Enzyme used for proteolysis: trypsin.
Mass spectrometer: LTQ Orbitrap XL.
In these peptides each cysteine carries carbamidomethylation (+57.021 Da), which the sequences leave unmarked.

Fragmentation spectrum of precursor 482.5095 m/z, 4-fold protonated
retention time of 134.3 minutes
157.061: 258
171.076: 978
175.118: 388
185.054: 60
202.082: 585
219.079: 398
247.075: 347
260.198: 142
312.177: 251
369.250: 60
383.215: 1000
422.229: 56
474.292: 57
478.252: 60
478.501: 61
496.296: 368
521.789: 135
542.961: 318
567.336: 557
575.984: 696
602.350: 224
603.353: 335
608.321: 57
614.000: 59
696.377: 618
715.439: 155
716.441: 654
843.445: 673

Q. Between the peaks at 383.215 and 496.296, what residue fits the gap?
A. Spacing 113.081 -> leucine or isoleucine (L/I), residue mass 113.084.

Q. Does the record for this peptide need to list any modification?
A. Negative.

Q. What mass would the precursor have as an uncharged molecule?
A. Take the m/z, subtract 1.00728, multiply what remains by 4, and you get 1926.009 Da.

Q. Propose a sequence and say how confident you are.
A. {"SNVDRAEIAKFEALAHR": "99%"}

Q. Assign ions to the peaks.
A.
175.118 y1
185.054 b2-17
202.082 b2
312.177 y2
383.215 y3
422.229 y7(2+)
478.252 p-17(4+)
478.501 p-17(4+) M+1
496.296 y4
521.789 y9(2+)
542.961 y14(3+)
567.336 y5
575.984 y15(3+)
614.000 y16(3+)
696.377 y6
843.445 y7

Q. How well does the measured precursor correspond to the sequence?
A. Theoretical m/z = 482.5091, thus error = +0.9 ppm.

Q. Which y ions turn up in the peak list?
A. y1, y2, y3, y4, y5, y6, y7, y9, y14, y15 and y16.

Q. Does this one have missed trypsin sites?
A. The enzyme failed to cut after R5 and K10, giving a count of 2.

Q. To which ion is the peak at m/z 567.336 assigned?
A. The peak at m/z 567.336 comes from y5, that is, the last 5 residues (ALAHR), charge 1+.